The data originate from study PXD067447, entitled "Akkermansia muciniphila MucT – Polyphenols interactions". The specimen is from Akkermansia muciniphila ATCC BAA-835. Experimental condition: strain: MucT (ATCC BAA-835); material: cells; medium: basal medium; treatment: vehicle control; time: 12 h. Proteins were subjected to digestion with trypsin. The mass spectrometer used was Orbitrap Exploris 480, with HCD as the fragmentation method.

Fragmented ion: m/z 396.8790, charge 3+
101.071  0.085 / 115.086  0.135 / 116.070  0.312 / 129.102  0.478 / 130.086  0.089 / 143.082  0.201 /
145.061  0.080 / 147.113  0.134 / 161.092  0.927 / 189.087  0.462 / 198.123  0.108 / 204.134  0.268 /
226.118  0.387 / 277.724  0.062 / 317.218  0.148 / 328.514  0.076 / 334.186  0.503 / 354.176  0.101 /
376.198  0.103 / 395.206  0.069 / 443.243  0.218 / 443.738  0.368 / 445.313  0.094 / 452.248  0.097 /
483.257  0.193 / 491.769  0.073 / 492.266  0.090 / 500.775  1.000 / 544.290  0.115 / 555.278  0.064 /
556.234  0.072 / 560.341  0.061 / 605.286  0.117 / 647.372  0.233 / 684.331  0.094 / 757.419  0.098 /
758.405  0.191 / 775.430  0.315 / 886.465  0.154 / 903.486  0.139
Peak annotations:
* 147.113 = y1 +K
* 204.134 = y2 +G
* 317.218 = y3 +I
* 445.313 = y4 +K
* 560.341 = y5 +D
* 647.372 = y6 +S
* 775.430 = y7 +Q
* 903.486 = y8 +Q
* 452.248 = y8^2
* 500.775 = y9^2 +P
* 334.186 = y9^3
* 544.290 = y10^2 +S
* 189.087 = b2 +TS
* 129.102 = y1-H2O
* 130.086 = y1-NH3
* 757.419 = y7-H2O
* 758.405 = y7-NH3
* 886.465 = y8-NH3
* 443.243 = y8-H2O^2
* 443.738 = y8-NH3^2
* 491.769 = y9-H2O^2
* 492.266 = y9-NH3^2
* 161.092 = a2
* 198.123 = PQ-CO internal
* 226.118 = PQ internal
* 354.176 = PQQ internal
* 556.234 = PQQSD internal
* 684.331 = PQQSDK internal
* 101.071 = immonium Q
Suggested sequence: TSPQQSDKIGK [0.99]
Mods: none | Theoretical neutral mass: 1187.6146 Da | Share of listed intensity explained: 83% | Bond coverage: 10 of 10 | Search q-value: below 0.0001 | Species: Akkermansia muciniphila | Residues the ladder does not order: none